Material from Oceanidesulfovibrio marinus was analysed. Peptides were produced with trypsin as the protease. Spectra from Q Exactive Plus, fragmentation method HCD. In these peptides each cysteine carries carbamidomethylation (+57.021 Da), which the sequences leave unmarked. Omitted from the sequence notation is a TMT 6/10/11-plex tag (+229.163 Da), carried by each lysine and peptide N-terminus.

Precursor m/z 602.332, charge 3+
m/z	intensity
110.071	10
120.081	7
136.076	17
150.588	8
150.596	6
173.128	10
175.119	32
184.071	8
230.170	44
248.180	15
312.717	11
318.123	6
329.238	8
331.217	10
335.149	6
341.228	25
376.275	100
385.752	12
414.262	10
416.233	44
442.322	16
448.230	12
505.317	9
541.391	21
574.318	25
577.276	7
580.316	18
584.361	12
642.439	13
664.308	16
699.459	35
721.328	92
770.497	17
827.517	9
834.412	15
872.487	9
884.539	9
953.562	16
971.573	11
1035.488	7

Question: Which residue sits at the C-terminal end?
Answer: R = arginine.

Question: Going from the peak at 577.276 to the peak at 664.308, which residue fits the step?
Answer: The residue mass of serine (S) is 87.032, which matches the gap of 87.032.

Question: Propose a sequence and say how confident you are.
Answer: VLVTGAGGSIGSELCR (near certain)

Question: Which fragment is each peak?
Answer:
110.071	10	unknown
120.081	7	unknown
136.076	17	unknown
150.588	8	unknown
150.596	6	unknown
173.128	10	unknown
175.119	32	y1
184.071	8	unknown
230.170	44	whole tag
248.180	15	unknown
312.717	11	unknown
318.123	6	y2-NH3
329.238	8	b1
331.217	10	unknown
335.149	6	y2
341.228	25	unknown
376.275	100	unknown
385.752	12	unknown
414.262	10	unknown
416.233	44	unknown
442.322	16	b2
448.230	12	y3
505.317	9	unknown
541.391	21	b3
574.318	25	unknown
577.276	7	y4
580.316	18	unknown
584.361	12	unknown
642.439	13	b4
664.308	16	y5
699.459	35	b5
721.328	92	y6
770.497	17	b6
827.517	9	b7
834.412	15	y7
872.487	9	unknown
884.539	9	b8
953.562	16	b9-H2O
971.573	11	b9
1035.488	7	y10

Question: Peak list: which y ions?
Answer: y1, y2, y3, y4, y5, y6, y7 and y10.

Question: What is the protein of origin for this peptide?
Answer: Polysaccharide biosynthesis protein (E8L03_12445, A0ABX6NGF5), residues 302 to 317 (shared; other genes: 1).